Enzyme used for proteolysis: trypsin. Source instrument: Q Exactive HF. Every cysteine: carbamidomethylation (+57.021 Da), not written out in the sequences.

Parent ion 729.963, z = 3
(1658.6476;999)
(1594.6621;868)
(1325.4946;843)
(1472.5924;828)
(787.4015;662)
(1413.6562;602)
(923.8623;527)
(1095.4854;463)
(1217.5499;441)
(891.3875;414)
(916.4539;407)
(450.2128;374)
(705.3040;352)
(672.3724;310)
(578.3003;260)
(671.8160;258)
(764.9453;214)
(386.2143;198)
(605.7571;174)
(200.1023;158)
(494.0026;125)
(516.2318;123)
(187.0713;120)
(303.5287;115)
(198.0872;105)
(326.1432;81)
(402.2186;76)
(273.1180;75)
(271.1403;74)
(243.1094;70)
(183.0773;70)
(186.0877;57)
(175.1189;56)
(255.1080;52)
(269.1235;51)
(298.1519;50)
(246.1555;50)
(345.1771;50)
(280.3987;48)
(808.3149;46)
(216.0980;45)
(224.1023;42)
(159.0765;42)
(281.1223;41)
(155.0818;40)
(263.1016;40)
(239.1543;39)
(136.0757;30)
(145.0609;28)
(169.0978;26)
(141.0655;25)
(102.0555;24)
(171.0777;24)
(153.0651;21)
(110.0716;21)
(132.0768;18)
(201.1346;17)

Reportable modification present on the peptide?
Yes. To report: oxidation on M20.

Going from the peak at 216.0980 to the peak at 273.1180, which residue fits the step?
With a residue mass of 57.0215, glycine (G) matches the gap of 57.0200.

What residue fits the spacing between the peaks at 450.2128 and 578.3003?
Delta = 128.0875; match: lysine (K) (residue mass 128.0950).

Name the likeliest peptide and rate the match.
GSAGAGEGEFDDDEDSAKGM(+15.99)AR - very high

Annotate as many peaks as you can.
1658.6476 -> y15; 1594.6621 -> y15-CH4SO; 1472.5924 -> y13; 787.4015 -> y8-CH4SO; 1095.4854 -> y10; 916.4539 -> y9-CH4SO; 450.2128 -> y4; 578.3003 -> y5; 386.2143 -> y4-CH4SO; 605.7571 -> y11^2; 200.1023 -> int(AGA); 198.0872 -> b3-H2O; 326.1432 -> b5-H2O; 273.1180 -> b4; 186.0877 -> int(GAG); 175.1189 -> y1; 255.1080 -> b4-H2O; 246.1555 -> y2; 216.0980 -> b3; 145.0609 -> b2; 102.0555 -> immonium E

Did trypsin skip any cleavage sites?
Total missed: 1 (after K18).

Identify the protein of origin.
Importin N-terminal domain-containing protein (CHLRE_02g097250v5, A0A2K3E212), residues 357 to 378.